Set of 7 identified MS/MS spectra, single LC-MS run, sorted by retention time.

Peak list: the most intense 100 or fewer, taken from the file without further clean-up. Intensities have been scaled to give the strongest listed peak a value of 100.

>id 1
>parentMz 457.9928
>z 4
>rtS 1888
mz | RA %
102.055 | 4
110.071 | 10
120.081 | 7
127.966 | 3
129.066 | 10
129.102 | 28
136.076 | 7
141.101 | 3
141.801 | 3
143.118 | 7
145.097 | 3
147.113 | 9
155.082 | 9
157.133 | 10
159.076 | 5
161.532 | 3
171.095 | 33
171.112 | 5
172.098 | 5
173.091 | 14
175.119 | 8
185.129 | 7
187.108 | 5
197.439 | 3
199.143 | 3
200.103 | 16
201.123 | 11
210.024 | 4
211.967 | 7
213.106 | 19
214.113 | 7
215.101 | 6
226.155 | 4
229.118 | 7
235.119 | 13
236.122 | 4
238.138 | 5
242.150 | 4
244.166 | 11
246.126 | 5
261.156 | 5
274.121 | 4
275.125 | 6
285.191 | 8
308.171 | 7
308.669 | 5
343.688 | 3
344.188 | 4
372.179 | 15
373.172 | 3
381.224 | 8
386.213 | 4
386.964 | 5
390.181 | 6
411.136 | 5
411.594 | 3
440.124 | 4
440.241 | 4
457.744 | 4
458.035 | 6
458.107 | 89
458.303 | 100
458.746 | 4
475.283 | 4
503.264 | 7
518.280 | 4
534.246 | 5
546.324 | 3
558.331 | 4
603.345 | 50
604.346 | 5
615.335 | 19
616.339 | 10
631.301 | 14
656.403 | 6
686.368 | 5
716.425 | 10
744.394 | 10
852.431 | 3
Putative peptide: TKC(cam)LLNNADLAPHHPK (confidence 99%)
Ion assignments:
110.071 → imm(H)
129.102 → y1-H2O
147.113 → y1
226.155 → y2-H2O
244.166 → y2
308.171 → y5^2
343.688 → y6^2
381.224 → y3
390.181 → b3
503.264 → b4
518.280 → y4
615.335 → y5
616.339 → y5+i
686.368 → y6

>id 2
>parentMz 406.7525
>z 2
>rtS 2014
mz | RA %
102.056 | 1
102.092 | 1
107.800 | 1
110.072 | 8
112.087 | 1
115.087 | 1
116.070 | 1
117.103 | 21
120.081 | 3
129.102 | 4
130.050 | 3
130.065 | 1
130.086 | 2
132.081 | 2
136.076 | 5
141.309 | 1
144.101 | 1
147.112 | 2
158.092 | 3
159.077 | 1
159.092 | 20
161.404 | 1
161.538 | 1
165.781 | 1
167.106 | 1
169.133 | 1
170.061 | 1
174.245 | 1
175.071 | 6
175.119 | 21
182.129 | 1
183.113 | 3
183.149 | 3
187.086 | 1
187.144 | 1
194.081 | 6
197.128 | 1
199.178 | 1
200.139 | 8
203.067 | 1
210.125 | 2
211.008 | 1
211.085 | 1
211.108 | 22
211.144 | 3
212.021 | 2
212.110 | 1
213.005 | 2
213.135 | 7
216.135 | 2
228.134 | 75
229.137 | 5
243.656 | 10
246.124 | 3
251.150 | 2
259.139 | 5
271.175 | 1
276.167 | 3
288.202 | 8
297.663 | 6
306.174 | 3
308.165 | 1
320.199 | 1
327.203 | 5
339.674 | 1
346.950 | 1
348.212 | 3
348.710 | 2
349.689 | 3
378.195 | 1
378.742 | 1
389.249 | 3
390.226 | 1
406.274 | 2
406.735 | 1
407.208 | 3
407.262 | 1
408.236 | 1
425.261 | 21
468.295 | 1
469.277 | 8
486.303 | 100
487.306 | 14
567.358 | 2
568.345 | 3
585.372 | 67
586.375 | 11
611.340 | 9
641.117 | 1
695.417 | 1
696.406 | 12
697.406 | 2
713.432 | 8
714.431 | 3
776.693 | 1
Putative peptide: VQVPLTR (confidence 99%)
Ion assignments:
112.087 → imm(R-NH3)
158.092 → y1-NH3
169.133 → internal VP-CO
175.119 → y1
183.149 → internal PL-CO
197.128 → internal VP
200.139 → a2
210.125 → b2-H2O
211.108 → b2-NH3
211.144 → internal PL
212.110 → b2-NH3+i
228.134 → b2
229.137 → b2+i
243.656 → y4^2
259.139 → y2-NH3
276.167 → y2
327.203 → b3
348.212 → y6-H2O^2
389.249 → y3
468.295 → y4-H2O
469.277 → y4-NH3
486.303 → y4
487.306 → y4+i
567.358 → y5-H2O
568.345 → y5-NH3
585.372 → y5
586.375 → y5+i
695.417 → y6-H2O
696.406 → y6-NH3
697.406 → y6-NH3+i
713.432 → y6
714.431 → y6+i

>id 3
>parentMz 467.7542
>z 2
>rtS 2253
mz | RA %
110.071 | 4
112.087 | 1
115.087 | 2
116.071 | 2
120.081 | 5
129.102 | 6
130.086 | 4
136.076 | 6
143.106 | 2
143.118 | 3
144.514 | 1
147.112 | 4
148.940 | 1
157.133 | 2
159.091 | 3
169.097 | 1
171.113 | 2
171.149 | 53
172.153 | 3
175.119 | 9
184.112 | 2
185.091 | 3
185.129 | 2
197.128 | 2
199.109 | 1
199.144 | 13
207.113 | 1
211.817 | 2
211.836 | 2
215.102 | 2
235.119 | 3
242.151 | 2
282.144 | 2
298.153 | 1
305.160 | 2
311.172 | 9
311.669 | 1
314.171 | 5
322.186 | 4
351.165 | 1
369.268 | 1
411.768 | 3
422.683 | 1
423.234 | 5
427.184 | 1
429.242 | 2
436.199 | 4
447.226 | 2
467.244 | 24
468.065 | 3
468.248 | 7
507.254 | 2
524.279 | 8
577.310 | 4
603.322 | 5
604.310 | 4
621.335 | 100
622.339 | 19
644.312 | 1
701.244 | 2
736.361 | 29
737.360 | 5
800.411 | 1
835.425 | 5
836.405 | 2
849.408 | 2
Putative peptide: VVDPTTFR (confidence 99%)
Ion assignments:
112.087 → imm(R-NH3)
120.081 → imm(F)
171.113 → internal PT-CO
171.149 → a2
172.153 → a2+i
175.119 → y1
199.109 → internal PT
199.144 → b2
215.102 → internal VD
305.160 → y2-NH3
311.172 → y5^2
314.171 → b3
322.186 → y2
423.234 → y3
447.226 → internal PTTF
507.254 → y4-NH3
524.279 → y4
603.322 → y5-H2O
604.310 → y5-NH3
621.335 → y5
622.339 → y5+i
736.361 → y6
737.360 → y6+i
835.425 → y7

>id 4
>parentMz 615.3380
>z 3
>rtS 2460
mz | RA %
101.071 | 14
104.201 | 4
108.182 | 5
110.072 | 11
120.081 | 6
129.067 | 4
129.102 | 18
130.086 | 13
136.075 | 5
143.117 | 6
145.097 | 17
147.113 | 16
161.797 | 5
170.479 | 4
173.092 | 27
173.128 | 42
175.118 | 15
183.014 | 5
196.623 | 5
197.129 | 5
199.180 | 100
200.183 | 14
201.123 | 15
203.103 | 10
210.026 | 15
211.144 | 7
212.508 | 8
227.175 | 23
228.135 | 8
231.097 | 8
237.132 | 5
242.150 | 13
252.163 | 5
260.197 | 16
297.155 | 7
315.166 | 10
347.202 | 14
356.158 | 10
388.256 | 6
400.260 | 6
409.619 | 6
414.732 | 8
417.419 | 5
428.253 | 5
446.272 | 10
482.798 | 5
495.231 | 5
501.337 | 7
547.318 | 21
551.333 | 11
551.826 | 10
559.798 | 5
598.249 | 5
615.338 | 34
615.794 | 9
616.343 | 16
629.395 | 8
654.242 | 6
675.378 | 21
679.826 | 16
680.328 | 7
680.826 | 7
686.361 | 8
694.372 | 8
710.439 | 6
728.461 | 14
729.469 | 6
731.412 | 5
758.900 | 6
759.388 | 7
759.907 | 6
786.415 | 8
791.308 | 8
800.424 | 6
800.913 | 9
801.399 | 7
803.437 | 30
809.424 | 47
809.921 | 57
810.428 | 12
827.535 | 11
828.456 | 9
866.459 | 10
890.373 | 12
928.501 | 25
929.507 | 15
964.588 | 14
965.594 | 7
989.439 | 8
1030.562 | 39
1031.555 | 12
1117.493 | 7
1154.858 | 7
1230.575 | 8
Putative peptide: IITENGDHHVVQLQLK (confidence 99%)
Ion assignments:
101.071 → imm(Q)
110.072 → imm(H)
129.102 → y1-H2O
130.086 → y1-NH3
147.113 → y1
199.180 → a2
200.183 → a2+i
227.175 → b2
260.197 → y2
388.256 → y3
482.798 → y8^2
501.337 → y4
551.333 → y9^2
615.338 → precursor^3
629.395 → y5
694.372 → y12^2
728.461 → y6
729.469 → y6+i
758.900 → y13^2
800.424 → y14-H2O^2
800.913 → y14-NH3^2
809.424 → y14^2
809.921 → y14^2+i
810.428 → y14^2+2i
827.535 → y7
964.588 → y8
965.594 → y8+i

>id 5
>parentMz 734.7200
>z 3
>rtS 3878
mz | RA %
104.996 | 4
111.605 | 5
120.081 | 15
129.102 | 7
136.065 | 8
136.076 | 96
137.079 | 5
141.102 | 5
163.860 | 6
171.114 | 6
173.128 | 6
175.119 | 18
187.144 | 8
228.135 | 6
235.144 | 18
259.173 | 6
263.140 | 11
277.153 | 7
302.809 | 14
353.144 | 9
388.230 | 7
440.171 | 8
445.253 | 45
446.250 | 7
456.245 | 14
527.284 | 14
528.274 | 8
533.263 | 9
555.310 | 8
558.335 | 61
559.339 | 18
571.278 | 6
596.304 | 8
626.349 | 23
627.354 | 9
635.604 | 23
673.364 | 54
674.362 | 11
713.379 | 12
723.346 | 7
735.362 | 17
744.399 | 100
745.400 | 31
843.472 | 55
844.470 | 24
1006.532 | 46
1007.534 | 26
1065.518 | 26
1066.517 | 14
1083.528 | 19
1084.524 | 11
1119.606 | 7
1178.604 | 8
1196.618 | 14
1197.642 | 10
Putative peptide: APSSLAVSPDGTLYVADLGNVR (confidence 99%)
Ion assignments:
136.076 → imm(Y)
137.079 → imm(Y)+i
141.102 → a2
171.114 → internal AV
175.119 → y1
228.135 → a3
235.144 → internal YV-CO
263.140 → internal YV
277.153 → internal LY
388.230 → y3
445.253 → y4
456.245 → b5
527.284 → b6
555.310 → internal PSSLAV
558.335 → y5
559.339 → y5+i
626.349 → b7
627.354 → b7+i
673.364 → y6
674.362 → y6+i
713.379 → b8
744.399 → y7
745.400 → y7+i
843.472 → y8
844.470 → y8+i
1006.532 → y9
1007.534 → y9+i
1065.518 → b12-H2O
1066.517 → b12-H2O+i
1083.528 → b12
1084.524 → b12+i
1119.606 → y10
1178.604 → b13-H2O
1196.618 → b13

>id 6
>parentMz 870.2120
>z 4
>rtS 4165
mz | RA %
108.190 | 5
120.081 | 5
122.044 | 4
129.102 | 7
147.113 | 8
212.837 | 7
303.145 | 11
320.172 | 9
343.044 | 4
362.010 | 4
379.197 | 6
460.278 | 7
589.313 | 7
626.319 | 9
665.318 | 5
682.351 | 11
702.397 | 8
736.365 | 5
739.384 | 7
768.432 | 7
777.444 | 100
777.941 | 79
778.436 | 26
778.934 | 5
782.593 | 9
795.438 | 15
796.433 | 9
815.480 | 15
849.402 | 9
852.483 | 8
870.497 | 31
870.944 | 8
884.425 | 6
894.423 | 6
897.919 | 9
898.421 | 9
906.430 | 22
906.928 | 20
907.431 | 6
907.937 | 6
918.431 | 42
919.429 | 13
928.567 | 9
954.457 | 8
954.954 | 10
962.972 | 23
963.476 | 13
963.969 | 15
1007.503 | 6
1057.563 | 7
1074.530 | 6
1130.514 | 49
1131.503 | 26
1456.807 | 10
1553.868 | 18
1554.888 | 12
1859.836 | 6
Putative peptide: YRPLGSEDPDPKEVNNIPPTTTQILLEALEK (confidence 90%)
Ion assignments:
129.102 → y1-H2O
147.113 → y1
303.145 → b2-NH3
320.172 → b2
460.278 → y4
589.313 → y5
682.351 → internal PKEVNN
702.397 → y6
768.432 → y14-H2O^2
777.444 → y14^2
777.941 → y14^2+i
778.436 → y14^2+2i
778.934 → y14^2+3i
815.480 → y7
849.402 → b15^2
897.919 → b16-NH3^2
898.421 → b16-NH3^2+i
906.430 → b16^2
906.928 → b16^2+i
907.431 → b16^2+2i
907.937 → b16^2+3i
918.431 → b8
919.429 → b8+i
928.567 → y8
954.457 → b17-NH3^2
954.954 → b17-NH3^2+i
962.972 → b17^2
963.476 → b17^2+i
1130.514 → b10
1456.807 → y13
1553.868 → y14

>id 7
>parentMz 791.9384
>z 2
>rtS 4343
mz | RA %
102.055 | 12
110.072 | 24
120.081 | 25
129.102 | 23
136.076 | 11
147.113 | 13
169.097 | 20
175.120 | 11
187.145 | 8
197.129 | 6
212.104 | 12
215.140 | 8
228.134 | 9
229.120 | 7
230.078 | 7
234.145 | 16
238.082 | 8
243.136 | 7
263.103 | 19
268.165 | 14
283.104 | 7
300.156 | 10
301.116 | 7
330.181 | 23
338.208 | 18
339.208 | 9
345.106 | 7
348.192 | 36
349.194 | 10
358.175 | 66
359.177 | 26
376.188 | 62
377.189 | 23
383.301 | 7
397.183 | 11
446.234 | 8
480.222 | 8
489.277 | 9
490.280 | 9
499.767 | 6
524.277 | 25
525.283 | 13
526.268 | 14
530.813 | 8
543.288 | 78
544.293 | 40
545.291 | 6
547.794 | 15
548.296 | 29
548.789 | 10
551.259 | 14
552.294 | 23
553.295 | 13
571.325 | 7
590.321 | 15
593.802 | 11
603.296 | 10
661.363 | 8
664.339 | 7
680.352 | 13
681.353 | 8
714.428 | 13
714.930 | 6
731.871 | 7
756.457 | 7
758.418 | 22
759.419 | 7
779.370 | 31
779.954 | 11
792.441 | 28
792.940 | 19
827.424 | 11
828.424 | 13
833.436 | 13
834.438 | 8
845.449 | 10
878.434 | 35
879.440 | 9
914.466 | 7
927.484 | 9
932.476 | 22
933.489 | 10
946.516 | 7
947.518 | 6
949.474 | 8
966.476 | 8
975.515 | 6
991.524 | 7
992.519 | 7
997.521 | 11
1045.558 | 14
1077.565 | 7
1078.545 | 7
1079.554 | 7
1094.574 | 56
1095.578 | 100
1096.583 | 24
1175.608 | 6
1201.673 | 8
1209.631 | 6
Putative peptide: (pyro)-QLLADLIDKNLESK (confidence 90%)
Ion assignments:
102.055 → imm(E)
129.102 → y1-H2O
147.113 → y1
197.129 → a2
234.145 → y2
338.208 → b3
339.208 → b3+i
524.277 → b5
525.283 → b5+i
590.321 → y5
833.436 → y7
834.438 → y7+i
946.516 → y8
947.518 → y8+i

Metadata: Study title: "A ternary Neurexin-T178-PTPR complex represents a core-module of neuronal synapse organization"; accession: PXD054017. Species listed for the study: Mus musculus and Rattus norvegicus. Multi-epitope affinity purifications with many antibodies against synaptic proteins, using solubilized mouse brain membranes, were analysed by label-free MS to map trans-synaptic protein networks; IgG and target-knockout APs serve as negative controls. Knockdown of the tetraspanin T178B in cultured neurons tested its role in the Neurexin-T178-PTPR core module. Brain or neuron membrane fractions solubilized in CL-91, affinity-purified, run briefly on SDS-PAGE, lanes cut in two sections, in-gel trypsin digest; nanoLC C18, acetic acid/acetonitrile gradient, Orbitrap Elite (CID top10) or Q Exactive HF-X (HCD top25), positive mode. enzyme=trypsin.